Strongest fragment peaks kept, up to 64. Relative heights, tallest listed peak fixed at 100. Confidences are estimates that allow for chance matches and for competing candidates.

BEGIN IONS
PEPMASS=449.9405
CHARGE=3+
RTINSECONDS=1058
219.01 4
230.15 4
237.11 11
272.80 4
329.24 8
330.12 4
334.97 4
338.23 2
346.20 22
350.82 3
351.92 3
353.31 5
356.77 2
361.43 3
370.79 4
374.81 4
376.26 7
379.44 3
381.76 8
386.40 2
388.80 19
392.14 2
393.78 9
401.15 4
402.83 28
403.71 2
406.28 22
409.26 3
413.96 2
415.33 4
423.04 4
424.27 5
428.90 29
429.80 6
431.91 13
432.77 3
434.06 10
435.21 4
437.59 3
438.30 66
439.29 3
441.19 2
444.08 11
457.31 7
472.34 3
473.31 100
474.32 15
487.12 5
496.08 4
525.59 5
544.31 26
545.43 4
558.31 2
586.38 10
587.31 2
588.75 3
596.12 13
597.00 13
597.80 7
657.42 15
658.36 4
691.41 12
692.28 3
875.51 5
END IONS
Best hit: VK(+229.16)EAM(+15.99)APK(+229.16)
Reliability: 99%
PTMs: a TMT 6/10/11-plex tag on K2, oxidation on M5 and a TMT 6/10/11-plex tag on K8; Formula: C54[13C]8H108N12[15N]2O16S; Precursor mass error: -0.1 ppm; Intensity explained: 60%; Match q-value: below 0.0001; Species: Bos taurus; Order not fixed by the main ion series: V1-K2
Matched peaks: y2 2+ 237.11, b4 2+ 329.24, y4 2+ 346.20, y1 376.26, y5 2+ 381.76, b5-H2O 2+ 393.78, b5 2+ 402.83, b6 2+ 438.30, precursor-H2O 3+ 444.08, b2 457.31, y2 473.31, y2 13C 474.32, y3 544.31, y3 13C 545.43, b3 586.38, b3 13C 587.31, b4 657.42, b4 13C 658.36, y4 691.41, y4 13C 692.28, b6 875.51

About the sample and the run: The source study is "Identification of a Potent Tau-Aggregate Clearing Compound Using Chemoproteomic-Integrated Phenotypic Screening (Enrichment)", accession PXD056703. The sample derives from Homo sapiens. Protease used: trypsin. MS/MS on Orbitrap Fusion Lumos, fragmentation by CID. The fragment scans are low resolution (about ±0.5 m/z).